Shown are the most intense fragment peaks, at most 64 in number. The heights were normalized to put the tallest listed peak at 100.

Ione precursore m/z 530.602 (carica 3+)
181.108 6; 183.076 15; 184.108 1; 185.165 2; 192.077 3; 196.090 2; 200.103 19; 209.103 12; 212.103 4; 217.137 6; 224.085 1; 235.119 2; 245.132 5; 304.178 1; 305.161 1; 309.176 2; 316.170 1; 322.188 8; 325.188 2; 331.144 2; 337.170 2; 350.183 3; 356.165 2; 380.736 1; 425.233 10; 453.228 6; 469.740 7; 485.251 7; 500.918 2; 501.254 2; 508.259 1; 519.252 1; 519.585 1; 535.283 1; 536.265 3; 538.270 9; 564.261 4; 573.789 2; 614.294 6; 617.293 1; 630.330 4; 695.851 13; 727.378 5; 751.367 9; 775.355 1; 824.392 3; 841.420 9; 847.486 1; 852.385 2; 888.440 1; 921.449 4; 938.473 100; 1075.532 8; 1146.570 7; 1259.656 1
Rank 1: AQMLAHPNLEYFR, secure, 99%
Formula: C72H108N20O19S | Backbone bonds with an ion: 10 of 12 | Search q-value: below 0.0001 | Taxon: Chlorobaculum tepidum | Measured neutral mass: 1588.784 Da
Explained peaks:
y_2 322.188
y_3 485.251
y_4 614.294
y_5 727.378
y_6 841.420
y_7 938.473
y_7++ 469.740
y_8 1075.532
y_8++ 538.270
y_9 1146.570
y_9++ 573.789
y_10 1259.656
y_10++ 630.330
y_11++ 695.851
b_2 200.103
b_3 331.144
y_2-H2O 304.178
y_2-NH3 305.161
y_6-NH3 824.392
y_7-NH3 921.449
y_12-NH3++ 751.367
b_2-NH3 183.076
int AH-CO 181.108
int PN-CO 184.108
int AH 209.103
int PN 212.103
int ML-CO 217.137
int HP 235.119
int ML 245.132
int MLA 316.170
int PNL 325.188
int MLAH 453.228
int PNLEY 617.293

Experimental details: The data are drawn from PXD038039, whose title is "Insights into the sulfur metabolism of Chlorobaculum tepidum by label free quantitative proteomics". Biological source: Chlorobaculum tepidum TLS. Sample details: material: whole cell lysate; time: 40 hours post incubation. Enzyme used for proteolysis: trypsin. Precursor fragmentation: HCD.